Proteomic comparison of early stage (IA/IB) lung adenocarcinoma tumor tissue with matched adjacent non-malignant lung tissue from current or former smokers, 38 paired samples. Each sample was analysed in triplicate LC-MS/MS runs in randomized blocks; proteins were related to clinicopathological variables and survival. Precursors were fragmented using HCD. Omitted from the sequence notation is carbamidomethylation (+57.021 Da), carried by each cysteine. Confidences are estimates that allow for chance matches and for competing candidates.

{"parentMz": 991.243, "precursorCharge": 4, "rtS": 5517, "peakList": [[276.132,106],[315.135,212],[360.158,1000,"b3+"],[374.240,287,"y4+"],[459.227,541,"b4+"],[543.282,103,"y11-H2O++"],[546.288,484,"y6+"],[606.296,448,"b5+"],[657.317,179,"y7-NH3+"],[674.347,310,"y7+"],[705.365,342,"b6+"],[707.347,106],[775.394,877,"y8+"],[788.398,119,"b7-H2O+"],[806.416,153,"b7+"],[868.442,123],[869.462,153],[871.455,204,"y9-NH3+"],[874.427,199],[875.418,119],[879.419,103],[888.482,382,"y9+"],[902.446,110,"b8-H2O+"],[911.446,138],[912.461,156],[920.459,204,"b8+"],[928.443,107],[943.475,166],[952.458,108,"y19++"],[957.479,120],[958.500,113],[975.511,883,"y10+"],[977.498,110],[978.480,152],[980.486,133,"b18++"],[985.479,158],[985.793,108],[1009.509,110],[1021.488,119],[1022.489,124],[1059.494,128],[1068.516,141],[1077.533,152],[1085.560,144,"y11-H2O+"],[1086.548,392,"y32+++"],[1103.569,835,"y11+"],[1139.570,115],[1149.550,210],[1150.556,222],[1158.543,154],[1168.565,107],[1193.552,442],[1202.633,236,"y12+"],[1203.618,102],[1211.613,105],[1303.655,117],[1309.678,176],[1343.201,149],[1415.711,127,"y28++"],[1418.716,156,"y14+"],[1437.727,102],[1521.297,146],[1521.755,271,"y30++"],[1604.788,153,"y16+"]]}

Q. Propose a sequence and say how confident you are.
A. DLMVFVTNPDGSPAYRVPVAVQ[+0.9840]GEDTVQSLTQGDGVAK
How sure: high, 90%
Also possible: DLMVFVTNPDGSPAYRVPVAVQGEDTVQSLTQGDGVAK selected as M+1 [very low, 5%]
A deamidated peptide is hard to tell from a heavier isotope of the unmodified one.

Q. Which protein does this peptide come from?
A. Complement C3 (C3, P01024), residues 371 to 408.

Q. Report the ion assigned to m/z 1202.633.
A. That's y12+ at m/z 1202.633, in other words the last 12 residues (VQSLTQGDGVAK), charge 1+.

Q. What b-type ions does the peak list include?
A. b3, b4, b5, b6, b7, b8 and b18.

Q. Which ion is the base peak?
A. For m/z 360.158, the assignment is b3+: the first 3 residues (DLM), charge 1+.